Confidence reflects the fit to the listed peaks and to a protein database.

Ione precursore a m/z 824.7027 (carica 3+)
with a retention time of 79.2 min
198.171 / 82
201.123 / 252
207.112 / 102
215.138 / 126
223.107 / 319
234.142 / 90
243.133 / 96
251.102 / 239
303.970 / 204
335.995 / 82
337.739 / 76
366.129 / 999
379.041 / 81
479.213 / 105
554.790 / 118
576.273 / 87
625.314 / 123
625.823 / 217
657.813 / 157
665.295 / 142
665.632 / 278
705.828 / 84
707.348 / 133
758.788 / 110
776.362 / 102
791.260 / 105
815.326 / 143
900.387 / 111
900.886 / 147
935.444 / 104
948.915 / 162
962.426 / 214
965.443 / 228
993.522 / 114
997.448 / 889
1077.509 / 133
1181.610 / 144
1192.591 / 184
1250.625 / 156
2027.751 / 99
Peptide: SYDIPPPSM[Oxidation]DEDHDFYSIISK (90%)
Backbone bonds with an ion: 6 of 20
Matched peaks: 234.14 (y2+) | 900.39 (y15++) | 948.92 (y16++) | 997.45 (y17++) | 251.10 (b2+) | 366.13 (b3+) | 479.21 (b4+) | 576.27 (b5+) | 965.44 (y17-CH4SO++) | 223.11 (a2+) | 201.12 (int. SI) | 900.89 (y15++ M+1)

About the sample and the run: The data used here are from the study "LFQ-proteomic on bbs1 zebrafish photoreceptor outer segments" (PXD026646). Organism(s): Danio rerio. Conditions of this sample: material: photoreceptor outer segments (retina); genotype: bbs1 knockout; time: adult, 5 months; extract: sucrose gradient enriched outer segments. The protease here was trypsin. Peptides were fragmented with HCD and the spectra were recorded on Q Exactive HF.